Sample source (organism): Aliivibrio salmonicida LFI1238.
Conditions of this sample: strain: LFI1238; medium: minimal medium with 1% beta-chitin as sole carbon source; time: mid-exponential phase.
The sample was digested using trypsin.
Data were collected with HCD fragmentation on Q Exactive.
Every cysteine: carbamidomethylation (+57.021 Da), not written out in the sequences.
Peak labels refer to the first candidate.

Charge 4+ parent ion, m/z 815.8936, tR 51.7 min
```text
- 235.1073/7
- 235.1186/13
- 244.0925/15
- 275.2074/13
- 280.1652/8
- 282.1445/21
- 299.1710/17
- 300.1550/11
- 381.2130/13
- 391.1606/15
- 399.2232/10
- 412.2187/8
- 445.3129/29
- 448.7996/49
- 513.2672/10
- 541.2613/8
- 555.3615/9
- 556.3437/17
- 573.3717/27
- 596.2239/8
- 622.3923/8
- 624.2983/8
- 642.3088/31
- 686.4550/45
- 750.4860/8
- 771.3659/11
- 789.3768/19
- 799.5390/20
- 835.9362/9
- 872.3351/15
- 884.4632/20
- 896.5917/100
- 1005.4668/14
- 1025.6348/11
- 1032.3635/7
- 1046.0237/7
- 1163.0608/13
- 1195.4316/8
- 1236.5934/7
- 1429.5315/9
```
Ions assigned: 275.2074 [y2], 445.3129 [y4], 573.3717 [y5], 686.4550 [y6], 799.5390 [y7], 896.5917 [y8], 448.7996 [y8^2+], 1025.6348 [y9], 835.9362 [y14^2+], 884.4632 [y15^2+], 1163.0608 [y19^2+], 1236.5934 [y20^2+], 300.1550 [b3], 399.2232 [b4], 513.2672 [b5], 642.3088 [b6], 789.3768 [b7], 556.3437 [y5-17], 282.1445 [b3-18], 381.2130 [b4-18], 624.2983 [b6-18], 771.3659 [b7-18], 1005.4668 [b9-18], 235.1073 [internal FS], 235.1186 [internal PH], 244.0925 [internal NE], 299.1710 [internal IQG], 391.1606 [internal NEF], 412.2187 [internal PTVN], 541.2613 [internal PTVNE], 596.2239 [internal PHCNS], 622.3923 [internal PLIQGL]
Proposed peptide: TPTVNEFFSFYCPHCNSFEPLIQGLKK
ID confidence: 0.99
PTMs: only the fixed ones | Calculated mass: 3259.5471 Da | Backbone bonds with an ion: 15 of 26 | From protein: Thiol:disulfide interchange protein (dsbA, B6ENZ4) | Taxon: Aliivibrio salmonicida